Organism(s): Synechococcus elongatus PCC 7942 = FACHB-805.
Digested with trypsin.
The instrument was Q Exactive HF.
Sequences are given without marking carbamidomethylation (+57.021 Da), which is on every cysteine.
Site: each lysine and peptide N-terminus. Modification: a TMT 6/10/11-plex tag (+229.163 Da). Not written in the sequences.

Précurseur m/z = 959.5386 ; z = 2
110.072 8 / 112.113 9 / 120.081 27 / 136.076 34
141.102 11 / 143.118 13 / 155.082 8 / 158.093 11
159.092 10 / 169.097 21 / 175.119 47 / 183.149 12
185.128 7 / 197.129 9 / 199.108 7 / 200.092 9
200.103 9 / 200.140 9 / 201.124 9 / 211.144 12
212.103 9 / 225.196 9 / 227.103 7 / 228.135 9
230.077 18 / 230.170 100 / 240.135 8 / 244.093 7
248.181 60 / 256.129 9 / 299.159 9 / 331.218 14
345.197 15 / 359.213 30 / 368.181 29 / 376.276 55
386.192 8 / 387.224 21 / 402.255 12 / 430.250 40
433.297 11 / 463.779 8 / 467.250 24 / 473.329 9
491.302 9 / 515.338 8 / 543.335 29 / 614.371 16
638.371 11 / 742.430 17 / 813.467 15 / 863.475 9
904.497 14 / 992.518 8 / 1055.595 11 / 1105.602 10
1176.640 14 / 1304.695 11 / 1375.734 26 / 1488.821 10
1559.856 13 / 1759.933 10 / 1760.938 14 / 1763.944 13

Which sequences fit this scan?
EAIAQAIEYAAQAIAR
ID confidence: high
Runners-up: -

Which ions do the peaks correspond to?
- y1, 175.119
- y8, 863.475
- y9, 992.518
- y10, 1105.602
- y11, 1176.640
- y12, 1304.695
- y13, 1375.734
- y14, 1488.821
- b1, 359.213
- b2, 430.250
- b3, 543.335
- b4, 614.371
- b5, 742.430
- b6, 813.467
- b8, 1055.595
- y1-NH3, 158.093
- a1, 331.218
- a2, 402.255
- a3, 515.338
- imm Y, 136.076
- cleaved tag, 230.170

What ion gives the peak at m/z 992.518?
m/z 992.518, ion y9, the last 9 residues (EYAAQAIAR), charge 1+.

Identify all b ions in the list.
b1, b2, b3, b4, b5, b6 and b8.

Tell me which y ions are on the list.
y1, y8, y9, y10, y11, y12, y13 and y14.